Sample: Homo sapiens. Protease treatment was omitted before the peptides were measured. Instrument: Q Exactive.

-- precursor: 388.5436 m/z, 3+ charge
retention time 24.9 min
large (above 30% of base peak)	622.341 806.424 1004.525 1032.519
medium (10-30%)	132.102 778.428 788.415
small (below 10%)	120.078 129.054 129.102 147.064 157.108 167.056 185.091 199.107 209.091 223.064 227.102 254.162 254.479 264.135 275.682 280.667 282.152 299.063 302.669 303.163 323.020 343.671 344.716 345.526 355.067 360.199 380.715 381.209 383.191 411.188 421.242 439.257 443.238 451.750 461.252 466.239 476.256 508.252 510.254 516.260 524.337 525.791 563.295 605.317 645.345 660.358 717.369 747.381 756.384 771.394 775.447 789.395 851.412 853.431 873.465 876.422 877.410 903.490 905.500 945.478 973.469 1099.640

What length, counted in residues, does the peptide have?
10 residues long.

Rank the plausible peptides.
RPRPDPSPEI, very high

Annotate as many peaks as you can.
y1 at 132.102 | int(PS) at 185.091 | int(PE-CO) at 199.107 | int(PE-H2O) at 209.091 | int(PE) at 227.102 | b2 at 254.162 | b5-H2O(2+) at 302.669 | b5-NH3(2+) at 303.163 | b6(2+) at 360.199 | int(PSPE) at 411.188 | b8-H2O(2+) at 443.238 | int(PRPD) at 466.239 | b9-NH3(2+) at 508.252 | int(PRPDP) at 563.295 | b5-NH3 at 605.317 | b5 at 622.341 | a7 at 778.428 | b7-H2O at 788.415 | b7-NH3 at 789.395 | b7 at 806.424 | b8 at 903.490 | a9 at 1004.525 | b9 at 1032.519

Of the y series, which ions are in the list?
y1.

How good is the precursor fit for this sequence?
Expected m/z 388.5438; deviation -0.4 ppm.

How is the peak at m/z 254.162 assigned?
The signal at m/z 254.162 is annotated b2: the first 2 residues (RP), charge 1+.

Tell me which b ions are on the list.
b2, b5, b6, b7, b8 and b9.